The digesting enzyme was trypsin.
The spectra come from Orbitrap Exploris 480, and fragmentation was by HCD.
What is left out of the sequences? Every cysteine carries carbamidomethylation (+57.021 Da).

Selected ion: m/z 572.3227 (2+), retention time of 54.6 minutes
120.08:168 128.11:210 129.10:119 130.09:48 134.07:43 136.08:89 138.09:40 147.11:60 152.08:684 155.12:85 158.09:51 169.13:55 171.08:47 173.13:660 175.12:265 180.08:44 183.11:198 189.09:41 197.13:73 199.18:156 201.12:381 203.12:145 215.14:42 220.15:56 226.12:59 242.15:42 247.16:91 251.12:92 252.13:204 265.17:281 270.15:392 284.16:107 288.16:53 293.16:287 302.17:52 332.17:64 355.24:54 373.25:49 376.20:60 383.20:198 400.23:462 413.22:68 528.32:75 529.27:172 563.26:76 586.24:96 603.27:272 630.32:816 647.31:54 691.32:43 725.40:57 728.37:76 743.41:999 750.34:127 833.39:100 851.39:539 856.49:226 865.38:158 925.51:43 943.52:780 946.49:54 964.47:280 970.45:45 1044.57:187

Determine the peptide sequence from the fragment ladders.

Taking the precursor at m/z 572.3227 with its charge of 2+, we get a neutral mass of 1142.631 Da.

Beginning at water plus a proton (19.018), read the y ions from the C-terminus:
y1 175.12: +156.10 = R
y3 400.23: +225.11 = possibly P + Q
y4 529.27: +129.04 = E
y5 630.32: +101.05 = T
y6 743.41: +113.09 = L/I
y7 856.49: +113.08 = L/I
y8 943.52: +87.03 = S
y9 1044.57: +101.05 = T
Gap between the last y ion and the whole peptide (MH+): 99.07 = V

The b series goes from the N-terminus, and its starting value is a proton (1.007):
b2 201.12: +200.11 = possibly L/I + S, or T + V
b3 288.16: +87.04 = S

These steps get as far as VTSLLTE<gap 225.11>R, leaving the gaps open. I and L are not distinguished.

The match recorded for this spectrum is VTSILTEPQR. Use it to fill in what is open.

- PQ: calculated 225.111, observed 225.11
The peptide's calculated mass is 1142.630 Da.

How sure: near certain, 99%
Ions assigned:
158.09 y1-NH3
171.08 int. TS-H2O
173.13 a2
175.12 y1
183.11 b2-H2O
189.09 int. TS
197.13 int. LT-H2O
201.12 b2
215.14 int. LT
226.12 int. PQ
270.15 b3-H2O
284.16 int. TSI-H2O
288.16 b3
302.17 int. TSI
383.20 y3-NH3
400.23 y3
529.27 y4
630.32 y5
725.40 y6-H2O
743.41 y6
856.49 y7
925.51 y8-H2O
943.52 y8
1044.57 y9